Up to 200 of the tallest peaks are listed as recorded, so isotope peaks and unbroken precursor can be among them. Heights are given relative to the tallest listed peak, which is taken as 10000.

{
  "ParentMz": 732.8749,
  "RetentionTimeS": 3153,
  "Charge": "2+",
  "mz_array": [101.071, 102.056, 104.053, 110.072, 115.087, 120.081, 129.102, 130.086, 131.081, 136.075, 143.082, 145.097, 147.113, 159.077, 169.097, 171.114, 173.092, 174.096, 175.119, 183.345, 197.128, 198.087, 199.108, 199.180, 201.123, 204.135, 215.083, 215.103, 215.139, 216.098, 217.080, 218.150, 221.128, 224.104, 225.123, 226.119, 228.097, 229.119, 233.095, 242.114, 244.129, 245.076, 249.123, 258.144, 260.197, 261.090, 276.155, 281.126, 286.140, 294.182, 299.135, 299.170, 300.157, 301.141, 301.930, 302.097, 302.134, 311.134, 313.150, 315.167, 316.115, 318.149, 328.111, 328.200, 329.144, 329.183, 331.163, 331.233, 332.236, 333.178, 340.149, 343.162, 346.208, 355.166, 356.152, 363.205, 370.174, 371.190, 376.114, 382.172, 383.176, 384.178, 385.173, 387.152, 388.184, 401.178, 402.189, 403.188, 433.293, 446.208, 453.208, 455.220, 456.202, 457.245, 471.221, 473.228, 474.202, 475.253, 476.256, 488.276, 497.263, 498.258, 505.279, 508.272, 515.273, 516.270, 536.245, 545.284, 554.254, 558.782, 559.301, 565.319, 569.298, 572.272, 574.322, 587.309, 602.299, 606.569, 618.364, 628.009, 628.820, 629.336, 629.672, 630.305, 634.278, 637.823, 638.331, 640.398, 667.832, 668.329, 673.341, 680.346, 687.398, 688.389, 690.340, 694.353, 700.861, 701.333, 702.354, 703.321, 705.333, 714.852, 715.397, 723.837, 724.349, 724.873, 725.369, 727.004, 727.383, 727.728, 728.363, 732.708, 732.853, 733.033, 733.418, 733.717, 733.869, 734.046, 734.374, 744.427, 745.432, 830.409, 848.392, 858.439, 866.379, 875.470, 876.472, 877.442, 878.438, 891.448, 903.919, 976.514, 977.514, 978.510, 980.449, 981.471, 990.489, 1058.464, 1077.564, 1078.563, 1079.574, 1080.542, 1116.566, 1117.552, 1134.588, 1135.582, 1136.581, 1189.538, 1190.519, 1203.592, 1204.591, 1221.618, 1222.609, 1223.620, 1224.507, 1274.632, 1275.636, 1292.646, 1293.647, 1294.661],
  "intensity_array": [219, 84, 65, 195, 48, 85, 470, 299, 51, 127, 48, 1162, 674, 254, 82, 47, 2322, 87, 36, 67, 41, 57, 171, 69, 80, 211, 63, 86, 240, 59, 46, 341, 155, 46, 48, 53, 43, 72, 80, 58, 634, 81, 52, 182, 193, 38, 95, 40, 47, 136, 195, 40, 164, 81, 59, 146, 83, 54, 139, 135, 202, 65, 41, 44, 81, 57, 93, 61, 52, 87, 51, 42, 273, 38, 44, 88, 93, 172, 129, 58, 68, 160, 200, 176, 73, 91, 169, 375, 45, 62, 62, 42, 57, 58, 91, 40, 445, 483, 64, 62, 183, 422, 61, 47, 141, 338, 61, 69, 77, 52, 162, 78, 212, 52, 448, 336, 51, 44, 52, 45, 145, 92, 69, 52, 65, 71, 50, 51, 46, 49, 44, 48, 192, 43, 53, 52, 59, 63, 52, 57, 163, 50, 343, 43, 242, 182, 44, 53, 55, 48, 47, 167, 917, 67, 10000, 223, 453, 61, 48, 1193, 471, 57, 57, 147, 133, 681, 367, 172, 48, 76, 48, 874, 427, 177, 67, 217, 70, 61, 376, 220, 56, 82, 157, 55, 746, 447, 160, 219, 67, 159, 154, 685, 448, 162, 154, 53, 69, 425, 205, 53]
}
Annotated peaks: y1 +K 147.113; y2 +A 218.150; y3 +Q 346.208; y4 +E 475.253; y5 +V 574.322; y6 +L 687.398; y7 +G 744.427; y8 +M 875.470; y9 +T 976.514; y10 +T 1077.564; y11 +G 1134.588; y12 +S 1221.618; y13 +A 1292.646; b2 +TA 173.092; b3 +A 244.129; b4 +S 331.163; b5 +G 388.184; b11 990.489; y1-H2O 129.102; y1-NH3 130.086; y2-NH3 201.123; y3-H2O 328.200; y3-NH3 329.183; y4-H2O 457.245; y8-NH3 858.439; y11-H2O 1116.566; y11-NH3 1117.552; y11-H2O²⁺ 558.782; y12-H2O 1203.592; y12-H2O²⁺ 602.299; y13-H2O 1274.632; y13-NH3 1275.636; y13-H2O²⁺ 637.823; y14-H2O²⁺ 673.341; b3-H2O 226.119; b4-H2O 313.150; b5-H2O 370.174; b6-H2O 471.221; b7-H2O 572.272; a2 145.097; AA-CO internal 115.087; AS-CO internal 131.081; AA internal 143.082; AS internal 159.077; GL internal 171.114; ASG-H2O internal 198.087; ASG internal 216.098; VE internal 229.119; TM internal 233.095; EQA-H2O internal 311.134; EQA internal 329.144; Q immonium 101.071; E immonium 102.056; M immonium 104.053; b2 iso1 174.096; y4 iso1 476.256; y7 iso1 745.432; y8 iso1 876.472; y9 iso1 977.514; y9 iso2 978.510; y10 iso1 1078.563; y10 iso2 1079.574; y11 iso1 1135.582; y11 iso2 1136.581; y12-H2O iso1 1204.591; y13 iso1 1293.647
Possible sequences:
* TAASGTTMGLVEQAK, 0.99
Mods: none
Formula: C60H105N17O23S
Mass error: +4.3 ppm
Explained intensity: 41%
Cleavages seen: 13 of 14
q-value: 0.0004
Protein: Calcium/calmodulin-dependent protein kinase type II subunit beta (Camk2b, P28652)
Taxon: Mus musculus
Order not fixed by the main ion series: T1-A2

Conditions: The sample originates from Mus musculus. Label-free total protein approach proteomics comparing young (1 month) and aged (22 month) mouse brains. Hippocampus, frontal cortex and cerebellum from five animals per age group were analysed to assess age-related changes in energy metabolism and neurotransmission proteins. Sample details: strain: C57BL/10J; extract: SDS lysate, MED FASP LysC and trypsin digest. Cleavage enzyme: trypsin. Instrument used: Q Exactive HF. Fragmentation used: HCD.